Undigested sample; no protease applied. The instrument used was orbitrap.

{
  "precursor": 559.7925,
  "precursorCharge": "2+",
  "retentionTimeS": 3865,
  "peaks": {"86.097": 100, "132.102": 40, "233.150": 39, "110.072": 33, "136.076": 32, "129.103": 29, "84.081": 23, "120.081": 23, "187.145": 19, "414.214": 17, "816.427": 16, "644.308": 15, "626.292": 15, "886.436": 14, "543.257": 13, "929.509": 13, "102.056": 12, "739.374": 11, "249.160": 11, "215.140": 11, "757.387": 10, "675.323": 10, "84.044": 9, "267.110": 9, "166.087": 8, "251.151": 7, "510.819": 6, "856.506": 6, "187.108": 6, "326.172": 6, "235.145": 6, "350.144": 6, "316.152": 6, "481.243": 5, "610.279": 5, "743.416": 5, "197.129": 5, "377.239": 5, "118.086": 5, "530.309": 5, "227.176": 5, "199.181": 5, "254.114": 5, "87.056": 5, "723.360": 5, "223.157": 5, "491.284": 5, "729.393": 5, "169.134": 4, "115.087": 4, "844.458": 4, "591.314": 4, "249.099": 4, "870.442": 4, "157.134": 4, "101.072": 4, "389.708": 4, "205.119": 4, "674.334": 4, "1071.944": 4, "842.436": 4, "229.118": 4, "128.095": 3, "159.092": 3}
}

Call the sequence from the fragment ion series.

With m/z 559.7925 and charge 2+, the precursor has a neutral mass of 1117.570 Da.

From a start of water plus a proton (19.018), the y ions read from the C-terminal end:
y1 132.102: +113.084 = L/I
y2 233.150: +101.048 = T
y ion 842.436: +609.286 = unidentified residues
The whole peptide (MH+) lies 276.14 above the last y ion, matching tentatively L/I + Y, order unknown

b ladder from the N-terminus, baseline proton = 1.007:
b ion 414.214: +413.207 = unidentified residues
b ion 543.257: +129.043 = E
b ion 644.308: +101.051 = T
b ion 757.387: +113.079 = L/I
b ion 886.436: +129.049 = E
Between the last b ion and the whole peptide (MH+ - H2O): 214.13 = tentatively L/I + T, order unknown

The complement of y 842.436 lies 137.06 from b 414.214: H

The steps fix [gap 276.14]HETLETL, where a mass stands for residues that they leave open. L is written for L/I.

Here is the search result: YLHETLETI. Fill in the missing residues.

YL weighs 276.147, for the gap of 276.14.
Whole peptide: calculated 1117.566 Da, measured 1117.570.

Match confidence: confident
Assigned peaks:
* 84.044 = immonium E-H2O
* 86.097 = immonium L/I
* 102.056 = immonium E
* 110.072 = immonium H
* 132.102 = y1
* 136.076 = immonium Y
* 215.140 = y2-H2O
* 223.157 = internal LH-CO
* 233.150 = y2
* 249.099 = internal HE-H2O
* 249.160 = a2
* 251.151 = internal LH
* 267.110 = internal HE
* 414.214 = b3
* 481.243 = internal LHET
* 543.257 = b4
* 626.292 = b5-H2O
* 644.308 = b5
* 729.393 = a6
* 739.374 = b6-H2O
* 757.387 = b6
* 842.436 = y7
* 886.436 = b7